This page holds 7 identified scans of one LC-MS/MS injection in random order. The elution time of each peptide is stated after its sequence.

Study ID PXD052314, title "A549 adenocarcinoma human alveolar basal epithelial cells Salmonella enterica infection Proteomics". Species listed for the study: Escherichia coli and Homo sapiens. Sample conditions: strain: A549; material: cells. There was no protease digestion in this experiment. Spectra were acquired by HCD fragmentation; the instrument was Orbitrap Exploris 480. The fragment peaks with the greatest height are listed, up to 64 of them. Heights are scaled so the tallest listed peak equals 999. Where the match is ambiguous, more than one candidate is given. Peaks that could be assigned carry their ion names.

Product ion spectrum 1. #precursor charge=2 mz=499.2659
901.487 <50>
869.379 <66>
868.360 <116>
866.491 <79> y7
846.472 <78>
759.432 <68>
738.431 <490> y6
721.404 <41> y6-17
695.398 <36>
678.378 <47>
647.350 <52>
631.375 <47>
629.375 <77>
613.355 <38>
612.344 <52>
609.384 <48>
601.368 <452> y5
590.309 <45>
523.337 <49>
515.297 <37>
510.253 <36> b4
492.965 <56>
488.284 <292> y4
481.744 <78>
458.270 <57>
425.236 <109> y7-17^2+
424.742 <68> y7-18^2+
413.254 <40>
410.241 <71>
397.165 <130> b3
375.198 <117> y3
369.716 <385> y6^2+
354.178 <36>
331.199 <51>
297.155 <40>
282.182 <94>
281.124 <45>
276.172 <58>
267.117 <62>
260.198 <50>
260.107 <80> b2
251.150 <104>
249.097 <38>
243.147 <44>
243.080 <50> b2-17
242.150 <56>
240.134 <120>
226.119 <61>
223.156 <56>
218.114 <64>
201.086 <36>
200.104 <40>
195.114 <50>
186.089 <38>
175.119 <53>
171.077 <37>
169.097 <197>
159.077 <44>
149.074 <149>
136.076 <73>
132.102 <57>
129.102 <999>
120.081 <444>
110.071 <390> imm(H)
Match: MQHLIARE
How sure: 99%
Next best: none in contention
Elution time: 23.3 minutes

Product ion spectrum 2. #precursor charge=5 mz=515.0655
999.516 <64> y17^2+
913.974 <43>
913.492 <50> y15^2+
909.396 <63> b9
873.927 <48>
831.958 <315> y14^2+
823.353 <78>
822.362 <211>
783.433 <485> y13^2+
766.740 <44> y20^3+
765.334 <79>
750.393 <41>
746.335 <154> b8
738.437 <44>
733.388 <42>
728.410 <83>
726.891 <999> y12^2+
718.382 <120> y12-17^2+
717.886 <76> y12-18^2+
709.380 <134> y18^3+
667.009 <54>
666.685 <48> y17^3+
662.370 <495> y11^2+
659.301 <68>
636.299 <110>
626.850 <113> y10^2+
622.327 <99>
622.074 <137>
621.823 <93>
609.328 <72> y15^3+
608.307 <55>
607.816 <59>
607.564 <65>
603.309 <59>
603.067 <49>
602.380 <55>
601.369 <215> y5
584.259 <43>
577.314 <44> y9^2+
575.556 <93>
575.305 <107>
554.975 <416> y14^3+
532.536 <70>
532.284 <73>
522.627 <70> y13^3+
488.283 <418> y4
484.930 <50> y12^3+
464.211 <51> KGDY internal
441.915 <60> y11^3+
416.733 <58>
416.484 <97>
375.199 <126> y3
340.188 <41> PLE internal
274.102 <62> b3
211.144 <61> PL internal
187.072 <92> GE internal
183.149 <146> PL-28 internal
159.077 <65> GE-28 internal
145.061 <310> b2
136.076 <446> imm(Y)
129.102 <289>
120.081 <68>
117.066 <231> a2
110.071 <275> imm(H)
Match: SGETAKGDYPLEAVRMQHLIARE
How sure: 99%
Next best: none in contention
Elution time: 53.5 minutes

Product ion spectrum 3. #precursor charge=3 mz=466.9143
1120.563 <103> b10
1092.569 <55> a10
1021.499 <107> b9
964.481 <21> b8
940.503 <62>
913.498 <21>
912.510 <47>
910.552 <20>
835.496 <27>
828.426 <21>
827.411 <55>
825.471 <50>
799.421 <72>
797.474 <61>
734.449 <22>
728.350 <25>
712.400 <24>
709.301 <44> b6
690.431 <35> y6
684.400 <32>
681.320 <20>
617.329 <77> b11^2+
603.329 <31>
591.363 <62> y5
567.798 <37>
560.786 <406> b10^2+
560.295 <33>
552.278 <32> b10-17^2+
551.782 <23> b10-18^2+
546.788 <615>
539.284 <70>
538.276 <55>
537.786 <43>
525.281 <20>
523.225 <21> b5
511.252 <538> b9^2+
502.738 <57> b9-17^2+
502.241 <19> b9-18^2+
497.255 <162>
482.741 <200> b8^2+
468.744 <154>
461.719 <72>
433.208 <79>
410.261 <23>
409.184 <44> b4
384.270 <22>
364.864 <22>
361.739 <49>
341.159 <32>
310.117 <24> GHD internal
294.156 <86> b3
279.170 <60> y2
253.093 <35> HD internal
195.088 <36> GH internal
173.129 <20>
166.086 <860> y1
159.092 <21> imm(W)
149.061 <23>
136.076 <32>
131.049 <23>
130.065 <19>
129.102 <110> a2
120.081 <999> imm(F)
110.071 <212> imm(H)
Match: VGHDNWVRGVLF
How sure: 99%
Next best: none in contention
Elution time: 63.5 minutes

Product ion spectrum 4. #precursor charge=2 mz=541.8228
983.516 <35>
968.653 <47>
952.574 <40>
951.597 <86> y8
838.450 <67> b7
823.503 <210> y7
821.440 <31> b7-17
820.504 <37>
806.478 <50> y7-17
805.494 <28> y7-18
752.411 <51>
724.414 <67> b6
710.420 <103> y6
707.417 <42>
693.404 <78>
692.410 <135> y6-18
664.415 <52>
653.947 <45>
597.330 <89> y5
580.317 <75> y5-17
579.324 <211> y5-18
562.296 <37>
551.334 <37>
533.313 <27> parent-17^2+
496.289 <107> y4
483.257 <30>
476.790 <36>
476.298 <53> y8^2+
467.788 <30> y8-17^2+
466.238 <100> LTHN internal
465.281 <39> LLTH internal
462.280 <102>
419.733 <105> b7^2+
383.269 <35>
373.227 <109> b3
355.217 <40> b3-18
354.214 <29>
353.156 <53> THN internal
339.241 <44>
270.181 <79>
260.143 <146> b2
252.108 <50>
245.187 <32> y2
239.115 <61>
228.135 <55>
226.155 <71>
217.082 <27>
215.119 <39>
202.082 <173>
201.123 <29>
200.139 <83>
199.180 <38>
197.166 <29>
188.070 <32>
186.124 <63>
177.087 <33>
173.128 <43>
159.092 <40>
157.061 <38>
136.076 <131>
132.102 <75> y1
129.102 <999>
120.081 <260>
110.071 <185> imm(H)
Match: MKLLTHNLL
How sure: 99%
Next best: none in contention
Elution time: 53.4 minutes

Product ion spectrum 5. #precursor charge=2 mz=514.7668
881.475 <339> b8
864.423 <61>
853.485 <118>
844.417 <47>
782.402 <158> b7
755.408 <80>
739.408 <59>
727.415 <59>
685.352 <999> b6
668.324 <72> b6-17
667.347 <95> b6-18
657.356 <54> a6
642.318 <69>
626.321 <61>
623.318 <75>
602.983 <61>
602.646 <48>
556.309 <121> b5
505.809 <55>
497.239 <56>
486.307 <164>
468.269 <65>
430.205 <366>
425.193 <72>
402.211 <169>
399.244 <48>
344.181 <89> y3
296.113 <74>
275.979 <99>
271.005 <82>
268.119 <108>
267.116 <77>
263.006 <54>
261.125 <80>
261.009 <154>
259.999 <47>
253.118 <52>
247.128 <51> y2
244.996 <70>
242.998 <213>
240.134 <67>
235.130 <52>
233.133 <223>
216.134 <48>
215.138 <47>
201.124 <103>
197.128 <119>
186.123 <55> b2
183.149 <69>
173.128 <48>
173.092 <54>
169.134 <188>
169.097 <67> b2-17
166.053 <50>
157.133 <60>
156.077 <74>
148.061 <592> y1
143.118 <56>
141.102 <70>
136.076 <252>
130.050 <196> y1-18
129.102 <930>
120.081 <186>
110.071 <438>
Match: KGLQEEPVE
How sure: 99%
Next best: none in contention
Elution time: 24.9 minutes

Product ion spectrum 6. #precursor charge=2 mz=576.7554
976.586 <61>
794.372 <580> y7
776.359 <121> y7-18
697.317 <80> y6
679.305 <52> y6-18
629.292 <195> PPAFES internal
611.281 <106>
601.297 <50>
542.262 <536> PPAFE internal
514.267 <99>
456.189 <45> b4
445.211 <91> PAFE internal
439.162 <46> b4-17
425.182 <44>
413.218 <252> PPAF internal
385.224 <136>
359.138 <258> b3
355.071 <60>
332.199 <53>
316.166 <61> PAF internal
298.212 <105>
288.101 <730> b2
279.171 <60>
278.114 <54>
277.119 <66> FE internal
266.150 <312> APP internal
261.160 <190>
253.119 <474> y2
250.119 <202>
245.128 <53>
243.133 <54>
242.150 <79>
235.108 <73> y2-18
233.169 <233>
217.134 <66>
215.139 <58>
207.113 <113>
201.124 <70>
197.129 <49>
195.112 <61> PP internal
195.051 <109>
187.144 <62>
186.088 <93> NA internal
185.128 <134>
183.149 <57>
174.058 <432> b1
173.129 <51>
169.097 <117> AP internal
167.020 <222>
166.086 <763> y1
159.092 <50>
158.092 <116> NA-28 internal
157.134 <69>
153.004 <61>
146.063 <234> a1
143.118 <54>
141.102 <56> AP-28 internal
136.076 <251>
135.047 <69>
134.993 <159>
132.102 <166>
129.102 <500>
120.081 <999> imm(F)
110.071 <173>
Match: [+42.0106]-MNAPPAFESF
How sure: 99%
Next best: none in contention
Elution time: 86.2 minutes

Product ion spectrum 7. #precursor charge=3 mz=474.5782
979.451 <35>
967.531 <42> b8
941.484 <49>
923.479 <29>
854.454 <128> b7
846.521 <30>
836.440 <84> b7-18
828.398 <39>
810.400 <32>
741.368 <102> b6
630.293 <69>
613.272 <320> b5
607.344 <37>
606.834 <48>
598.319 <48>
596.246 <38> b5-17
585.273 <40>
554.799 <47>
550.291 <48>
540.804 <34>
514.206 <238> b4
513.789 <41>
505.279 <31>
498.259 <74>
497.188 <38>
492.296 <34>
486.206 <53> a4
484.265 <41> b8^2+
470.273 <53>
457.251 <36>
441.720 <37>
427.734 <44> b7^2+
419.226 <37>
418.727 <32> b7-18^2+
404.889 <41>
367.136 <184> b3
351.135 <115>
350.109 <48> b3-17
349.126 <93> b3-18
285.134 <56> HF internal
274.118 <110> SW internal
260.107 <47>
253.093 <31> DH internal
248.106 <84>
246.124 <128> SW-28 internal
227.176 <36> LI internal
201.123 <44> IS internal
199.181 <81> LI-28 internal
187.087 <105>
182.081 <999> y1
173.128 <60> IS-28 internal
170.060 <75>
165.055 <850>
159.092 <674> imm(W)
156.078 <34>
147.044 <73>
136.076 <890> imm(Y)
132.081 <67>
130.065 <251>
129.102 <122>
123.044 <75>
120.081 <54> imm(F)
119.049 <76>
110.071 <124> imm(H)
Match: NDHFVKLISWY
How sure: 99%
Next best: none in contention
Elution time: 68.1 minutes